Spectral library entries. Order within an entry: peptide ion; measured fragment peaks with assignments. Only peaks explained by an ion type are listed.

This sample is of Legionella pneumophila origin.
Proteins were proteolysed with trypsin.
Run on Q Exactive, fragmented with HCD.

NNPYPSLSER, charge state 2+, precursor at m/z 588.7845
[136.076, 6] imm. Y
[175.119, 8] y1+
[201.098, 7] a2+
[201.123, 3] SL internal
[212.066, 23] b2-NH3+
[212.103, 6] NP internal
[229.093, 25] b2+
[233.128, 32] PY-CO internal
[261.123, 14] PY internal
[309.119, 10] b3-NH3+
[326.145, 9] b3+
[344.685, 11] y6++
[391.193, 4] y3+
[472.184, 3] b4-NH3+
[474.743, 3] y8++
[591.310, 5] y5+
[670.350, 3] y6-H2O+
[688.362, 100] y6+
[851.426, 16] y7+
[948.478, 67] y8+
Match probability: 99%